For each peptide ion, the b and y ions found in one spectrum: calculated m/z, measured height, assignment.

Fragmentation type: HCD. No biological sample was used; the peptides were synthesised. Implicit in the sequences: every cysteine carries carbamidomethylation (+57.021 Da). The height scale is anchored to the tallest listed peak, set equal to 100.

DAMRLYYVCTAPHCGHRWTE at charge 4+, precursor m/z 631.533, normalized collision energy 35
148.0604 15 y1
187.0713 9 b2
237.6101 2 b4++
249.1081 4 y2
294.1521 2 b5++
318.1118 1 b3
375.6838 7 b6++
393.8419 3 y9+++
417.5210 1 y10+++
435.1874 2 y3
451.2035 1 y11+++
457.2155 6 b7++
473.2034 4 y7++
474.2129 16 b4
504.5471 5 y12+++
506.7497 1 b8++
537.5699 1 y13+++
541.7328 40 y8++
587.2970 25 b5
590.2593 100 y9++
625.7778 18 y10++
637.2888 2 b10++
676.3016 26 y11++
728.3475 5 y5
736.0071 2 y17+++
750.3604 60 b6
756.3170 59 y12++
779.6873 9 y18+++
785.3689 15 y6
805.8512 15 y13++
887.3829 5 y14++
913.4236 46 b7
945.3995 20 y7
1012.4921 10 b8
1082.4585 6 y8
1179.5112 14 y9
1250.5483 1 y10

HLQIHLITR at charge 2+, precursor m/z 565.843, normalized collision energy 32
175.1190 11 y1
251.1503 75 b2
276.1666 5 y2
315.1795 2 b5++
320.2005 2 y5++
371.7216 2 b6++
376.7425 3 y6++
379.2088 12 b3
389.2507 5 y3
440.7718 1 y7++
492.2929 9 b4
497.3138 20 y8++
502.3347 9 y4
629.3518 5 b5
639.3937 29 y5
742.4359 3 b6
752.4777 30 y6
855.5200 2 b7
880.5363 100 y7
956.5676 1 b8
993.6204 28 y8

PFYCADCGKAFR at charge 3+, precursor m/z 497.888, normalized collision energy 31
175.1190 20 y1
245.1284 36 b2
261.1634 3 y4++
289.6741 2 y5++
322.1874 11 y2
369.6894 33 y6++
393.2245 37 y3
408.1918 7 b3
427.2029 8 y7++
462.7214 21 y8++
521.3195 10 y4
542.7368 100 y9++
568.2224 6 b4
578.3409 29 y5
624.2684 98 y10++
639.2595 3 b5
697.8026 46 y11++
738.3716 37 y6
754.2865 8 b6
853.3985 35 y7
924.4356 60 y8
1084.4663 35 y9
1247.5295 2 y10

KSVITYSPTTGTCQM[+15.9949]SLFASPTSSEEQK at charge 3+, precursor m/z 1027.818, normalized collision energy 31
147.1128 8 y1
275.1714 11 y2
315.2027 7 b3
404.2140 12 y3
428.2867 20 b4
453.2142 5 y8++
529.3344 9 b5
533.2566 12 y4
620.2886 18 y5
692.3978 28 b6
707.3206 20 y6
779.4298 38 b7
808.3683 7 y7
836.3895 12 b15++
905.4211 100 y8
977.5302 8 b9
992.4531 81 y9
1045.5002 9 b19++
1063.4902 71 y10
1078.5779 11 b10
1210.5586 78 y11
1236.6471 11 b12
1323.6427 14 y12
1410.6747 18 y13

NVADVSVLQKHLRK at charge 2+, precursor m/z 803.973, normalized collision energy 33
147.1128 46 y1
214.1186 90 b2
285.1557 28 b3
303.2139 14 y2
400.1827 72 b4
416.2980 20 y3
499.2511 15 b5
553.3569 56 y4
586.2831 13 b6
604.3853 50 y10++
661.8988 16 y11++
681.4518 38 y5
697.4174 92 y12++
809.5104 43 y6
922.5945 60 y7
1021.6629 39 y8
1108.6949 100 y9
1207.7633 28 y10
1322.7903 41 y11
1393.8274 62 y12

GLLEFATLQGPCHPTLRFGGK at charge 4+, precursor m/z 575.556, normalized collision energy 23
147.1128 1 y1
171.1128 31 b2
204.1343 1 y2
261.1557 1 y3
284.1969 33 b3
413.2395 16 b4
423.8889 4 y11+++
438.2585 4 y8++
442.8960 10 y12+++
485.5822 10 y13+++
506.7880 2 y9++
523.2769 17 y14+++
556.9595 28 y15+++
560.3079 9 b5
564.3253 1 y5
580.6385 48 y16+++
586.8033 1 y10++
629.6613 91 y17+++
631.3331 4 b17+++
631.3450 4 b6
635.3297 24 y11++
663.8404 100 y12++
672.6755 30 y18+++
680.3559 2 b18+++
699.3630 3 b19+++
710.3702 34 y19+++
727.8697 61 y13++
732.3926 5 b7
784.4117 27 y14++
834.9355 32 y15++
845.4767 1 b8
870.4541 23 y16++
875.5098 3 y8
943.9883 17 y17++
1008.5096 2 y18++

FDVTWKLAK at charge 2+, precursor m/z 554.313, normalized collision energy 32
147.1128 24 y1
218.1499 17 y2
263.1026 100 b2
323.2078 2 y5++
331.2340 22 y3
362.1711 14 b3
373.7316 10 y6++
423.2658 41 y7++
459.3289 22 y4
463.2187 7 b4
480.7793 24 y8++
645.4083 47 y5
649.2980 3 b5
746.4559 95 y6
777.3930 1 b6
845.5244 57 y7
890.4771 8 b7
960.5513 37 y8

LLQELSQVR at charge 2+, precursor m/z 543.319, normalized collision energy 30
175.1190 13 y1
227.1754 32 b2
274.1874 8 y2
301.6847 5 y5++
355.2340 15 b3
402.2459 14 y3
430.2352 20 y7++
484.2766 10 b4
486.7773 10 y8++
489.2780 54 y4
597.3607 2 b5
602.3621 44 y5
731.4046 71 y6
859.4632 100 y7
972.5472 7 y8

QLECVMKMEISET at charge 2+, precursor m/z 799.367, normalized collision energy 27
120.0655 20 y1
242.1499 76 b2
249.1081 39 y2
336.1401 69 y3
371.1925 62 b3
449.2242 19 y4
531.2231 14 b4
575.2587 45 b9++
614.2745 18 y10++
630.2916 41 b5
631.8007 14 b10++
761.3320 50 b6
837.4022 61 y7
968.4427 100 y8
1067.5111 26 y9
1149.5101 87 b9
1227.5417 63 y10
1262.5941 71 b10
1349.6262 22 b11
1356.5844 65 y11

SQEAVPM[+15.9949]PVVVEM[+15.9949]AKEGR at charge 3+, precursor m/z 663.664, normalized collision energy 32
175.1190 4 y1
181.0951 7 y3++
216.0979 54 b2
232.1404 5 y2
345.1405 24 b3
361.1830 2 y3
416.1776 36 b4
489.2780 1 y4
515.2460 10 b5
560.3151 2 y5
615.8292 36 y11++
689.3469 10 y12++
737.8733 100 y13++
787.4075 12 y14++
836.3931 7 y7
887.4473 2 y16++
935.4615 15 y8
1034.5299 11 y9
1230.6511 39 y11
1474.7393 1 y13